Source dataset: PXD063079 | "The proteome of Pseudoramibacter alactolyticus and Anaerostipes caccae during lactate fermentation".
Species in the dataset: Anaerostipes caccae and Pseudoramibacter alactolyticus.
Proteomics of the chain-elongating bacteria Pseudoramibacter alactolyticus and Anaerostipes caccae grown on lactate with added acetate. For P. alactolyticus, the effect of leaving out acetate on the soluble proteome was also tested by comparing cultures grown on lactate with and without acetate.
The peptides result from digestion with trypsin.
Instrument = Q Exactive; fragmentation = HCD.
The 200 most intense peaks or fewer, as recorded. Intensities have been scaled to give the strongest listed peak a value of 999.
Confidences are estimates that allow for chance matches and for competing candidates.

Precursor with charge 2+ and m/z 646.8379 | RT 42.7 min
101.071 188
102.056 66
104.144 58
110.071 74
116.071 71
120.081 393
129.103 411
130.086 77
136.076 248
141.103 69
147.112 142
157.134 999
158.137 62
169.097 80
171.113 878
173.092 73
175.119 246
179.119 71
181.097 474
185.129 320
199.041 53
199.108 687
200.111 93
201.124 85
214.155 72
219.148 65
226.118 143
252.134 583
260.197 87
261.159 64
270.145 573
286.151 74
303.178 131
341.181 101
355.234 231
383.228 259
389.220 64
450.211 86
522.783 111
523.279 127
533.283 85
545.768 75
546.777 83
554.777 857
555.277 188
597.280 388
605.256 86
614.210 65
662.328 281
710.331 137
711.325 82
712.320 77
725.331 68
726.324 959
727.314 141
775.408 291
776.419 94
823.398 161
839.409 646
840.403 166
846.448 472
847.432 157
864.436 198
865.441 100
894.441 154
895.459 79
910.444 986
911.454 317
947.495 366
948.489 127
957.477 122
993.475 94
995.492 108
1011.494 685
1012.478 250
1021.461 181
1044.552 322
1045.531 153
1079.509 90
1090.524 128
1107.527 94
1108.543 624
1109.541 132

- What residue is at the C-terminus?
  Arginine, R.

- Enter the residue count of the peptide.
  Number of residues: 11.

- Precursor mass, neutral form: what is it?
  By the relation M = (m/z − 1.00728) × 2, M is 1291.661 Da.

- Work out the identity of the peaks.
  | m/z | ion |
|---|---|
| 157.13 | a2 |
| 910.44 | y7 |
| 726.32 | y5 |
| 171.11 | internal PT-CO |
| 554.78 | y9++ |
| 199.11 | internal PT |
| 1011.49 | y8 |
| 839.41 | y6 |
| 1108.54 | y9 |
| 252.13 | internal PTA-H2O |
| 270.15 | internal PTA |
| 181.10 | internal PT-H2O |
| 846.45 | y7-CH4SO |
| 120.08 | imm F |
| 597.28 | y4 |
| 947.50 | y8-CH4SO |
| 1044.55 | y9-CH4SO |
| 185.13 | b2 |
| 911.45 | y7 13C |
| 775.41 | y6-CH4SO |
| 662.33 | y5-CH4SO |
| 383.23 | b4 |
| 175.12 | y1 |
| 355.23 | a4 |
| 101.07 | imm Q |
| 555.28 | y9++ 13C |
| 1109.54 | y9 13C |
| 303.18 | y2 |
| 993.48 | y8-H2O |
| 776.42 | y6-CH4SO 13C |
| 200.11 | internal PT 13C |
| 450.21 | y3 |
| 533.28 | y4-CH4SO |
| 545.77 | y9-H2O++ |
| 286.15 | y2-NH3 |
| 173.09 | internal TA |
| 102.06 | imm E |
| 158.14 | a2 13C |

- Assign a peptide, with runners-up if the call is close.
  AIPTAIEFM[Oxidation]QR [0.99]